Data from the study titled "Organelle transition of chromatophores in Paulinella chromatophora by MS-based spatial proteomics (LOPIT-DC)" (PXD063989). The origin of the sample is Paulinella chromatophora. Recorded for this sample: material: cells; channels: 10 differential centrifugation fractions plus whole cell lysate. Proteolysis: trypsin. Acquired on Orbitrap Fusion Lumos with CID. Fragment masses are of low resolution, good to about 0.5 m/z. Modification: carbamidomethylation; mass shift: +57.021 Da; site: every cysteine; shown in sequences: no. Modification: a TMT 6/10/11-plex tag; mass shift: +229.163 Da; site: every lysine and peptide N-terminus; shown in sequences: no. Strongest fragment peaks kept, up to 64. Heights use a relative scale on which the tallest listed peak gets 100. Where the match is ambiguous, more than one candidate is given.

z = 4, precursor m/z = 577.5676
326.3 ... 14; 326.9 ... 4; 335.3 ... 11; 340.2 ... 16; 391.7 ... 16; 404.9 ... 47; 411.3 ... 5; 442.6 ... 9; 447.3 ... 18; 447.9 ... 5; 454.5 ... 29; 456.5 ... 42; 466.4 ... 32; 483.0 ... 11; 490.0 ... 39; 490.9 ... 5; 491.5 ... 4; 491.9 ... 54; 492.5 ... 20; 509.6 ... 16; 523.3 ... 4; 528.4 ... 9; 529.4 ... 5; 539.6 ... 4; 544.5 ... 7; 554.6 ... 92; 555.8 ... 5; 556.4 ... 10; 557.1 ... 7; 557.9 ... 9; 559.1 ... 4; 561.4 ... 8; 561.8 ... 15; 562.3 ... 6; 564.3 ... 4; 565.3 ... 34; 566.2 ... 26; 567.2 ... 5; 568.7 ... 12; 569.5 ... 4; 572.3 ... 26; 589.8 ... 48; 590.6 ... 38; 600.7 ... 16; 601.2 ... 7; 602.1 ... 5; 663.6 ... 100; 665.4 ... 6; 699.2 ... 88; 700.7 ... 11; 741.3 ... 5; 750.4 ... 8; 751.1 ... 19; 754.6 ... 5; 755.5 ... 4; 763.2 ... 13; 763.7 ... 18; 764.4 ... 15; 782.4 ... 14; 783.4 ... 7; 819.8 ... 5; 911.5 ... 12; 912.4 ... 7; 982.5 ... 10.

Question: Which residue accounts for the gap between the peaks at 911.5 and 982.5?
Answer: With a residue mass of 71.0, alanine (A) matches the gap of 71.0.

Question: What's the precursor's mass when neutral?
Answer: From (m/z − 1.00728) × 4 we get 2306.241 Da.

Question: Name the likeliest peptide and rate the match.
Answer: ALGTPLEAM[+15.9949]AEAVREM[+15.9949]K
Confidence: confident, 99%

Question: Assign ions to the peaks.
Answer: 663.6 = y9(2+), 554.6 = y7(2+), 699.2 = y10(2+), 491.9 = b8(2+), 589.8 = y8(2+), 404.9 = y4(2+), 456.5 = b7(2+), 490.0 = y6(2+), 565.3 = b9(2+), 466.4 = y10(3+), 454.5 = y5(2+), 572.3 = b4, 763.7 = y11(2+), 600.7 = b10(2+), 509.6 = y11(3+), 782.4 = b6, 911.5 = b7, 483.0 = b8-18(2+), 556.4 = b9-18(2+), 982.5 = b8, 750.4 = b13(2+), 912.4 = b7 13C, 783.4 = b6 13C, 665.4 = b11(2+), 523.3 = y2

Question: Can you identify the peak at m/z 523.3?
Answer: m/z 523.3 is identified as y2, representing the last 2 residues (MK), charge 1+.